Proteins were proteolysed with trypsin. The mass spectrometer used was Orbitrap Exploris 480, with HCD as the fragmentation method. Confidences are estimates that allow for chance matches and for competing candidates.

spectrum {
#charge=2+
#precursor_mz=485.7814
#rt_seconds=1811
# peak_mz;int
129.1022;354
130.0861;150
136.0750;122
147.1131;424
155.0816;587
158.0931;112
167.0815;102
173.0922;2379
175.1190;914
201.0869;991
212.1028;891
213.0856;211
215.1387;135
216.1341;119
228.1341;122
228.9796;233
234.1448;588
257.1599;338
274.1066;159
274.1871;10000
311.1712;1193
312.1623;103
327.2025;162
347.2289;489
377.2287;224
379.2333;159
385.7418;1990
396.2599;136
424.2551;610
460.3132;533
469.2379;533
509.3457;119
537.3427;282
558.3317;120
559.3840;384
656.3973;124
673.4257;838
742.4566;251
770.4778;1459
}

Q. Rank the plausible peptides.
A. AEPNVILSK, very high, 99%

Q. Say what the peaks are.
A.
y1: 147.1131
y2: 234.1448
y3: 347.2289
y4: 460.3132
y5: 559.3840
y6: 673.4257
y7: 770.4778
y7²⁺: 385.7418
b2: 201.0869
y1-H2O: 129.1022
y1-NH3: 130.0861
y2-H2O: 216.1341
y6-NH3: 656.3973
y7-NH3²⁺: 377.2287
a2: 173.0922
int. PNV: 311.1712
int. NVI: 327.2025
int. PNVI: 424.2551
int. PNVIL: 537.3427

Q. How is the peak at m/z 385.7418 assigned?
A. The signal at m/z 385.7418 is annotated y7²⁺: the last 7 residues (PNVILSK), charge 2+.

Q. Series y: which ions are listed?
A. y1, y2, y3, y4, y5, y6 and y7.

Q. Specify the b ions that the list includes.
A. b2.

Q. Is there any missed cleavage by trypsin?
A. None were missed.